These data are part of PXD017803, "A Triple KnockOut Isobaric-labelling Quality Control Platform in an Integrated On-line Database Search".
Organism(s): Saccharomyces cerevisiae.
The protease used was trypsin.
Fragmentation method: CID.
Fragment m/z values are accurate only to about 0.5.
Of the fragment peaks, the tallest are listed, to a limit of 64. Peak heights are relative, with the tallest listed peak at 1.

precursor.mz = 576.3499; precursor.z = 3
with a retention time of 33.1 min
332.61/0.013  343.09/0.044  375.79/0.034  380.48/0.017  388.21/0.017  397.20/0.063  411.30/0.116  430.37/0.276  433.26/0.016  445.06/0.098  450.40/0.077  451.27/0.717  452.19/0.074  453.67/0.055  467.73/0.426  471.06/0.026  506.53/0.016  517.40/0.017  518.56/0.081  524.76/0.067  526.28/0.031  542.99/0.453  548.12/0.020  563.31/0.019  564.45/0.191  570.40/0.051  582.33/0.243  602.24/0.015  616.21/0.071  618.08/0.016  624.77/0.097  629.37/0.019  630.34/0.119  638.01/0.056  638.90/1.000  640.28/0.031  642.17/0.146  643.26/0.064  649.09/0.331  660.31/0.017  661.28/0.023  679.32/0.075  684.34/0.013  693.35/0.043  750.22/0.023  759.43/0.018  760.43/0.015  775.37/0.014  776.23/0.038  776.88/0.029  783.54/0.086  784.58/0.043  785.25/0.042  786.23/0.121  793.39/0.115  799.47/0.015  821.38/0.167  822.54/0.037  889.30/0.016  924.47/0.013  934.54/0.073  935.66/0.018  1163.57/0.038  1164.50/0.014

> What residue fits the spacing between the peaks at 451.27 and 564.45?
Here the gap is 113.18, a match for leucine or isoleucine (L/I) with its residue mass of 113.08.

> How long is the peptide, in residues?
It has 10 residues.

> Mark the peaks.
451.27 -> y1 | 564.45 -> y2 | 679.32 -> y3 | 793.39 -> y4 | 397.20 -> y4++ | 453.67 -> y5++ | 693.35 -> b3 | 821.38 -> b5 | 411.30 -> b5++ | 934.54 -> b6 | 467.73 -> b6++ | 524.76 -> b7++ | 1163.57 -> b8 | 582.33 -> b8++ | 638.90 -> b9++ | 661.28 -> y3-H2O | 445.06 -> y5-H2O++ or y5-NH3++ | 630.34 -> b9-H2O++ or b9-NH3++ | 452.19 -> y1 isotope | 822.54 -> b5 isotope | 935.66 -> b6 isotope | 1164.50 -> b8 isotope

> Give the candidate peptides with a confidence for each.
[iTRAQ8plex]-QFLGAINDIK[iTRAQ8plex] - high

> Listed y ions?
y1, y2, y3, y4 and y5.

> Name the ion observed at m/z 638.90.
m/z 638.90 is due to b9++, that is, the first 9 residues (QFLGAINDI), charge 2+.

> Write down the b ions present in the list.
b3, b5, b6, b7, b8 and b9.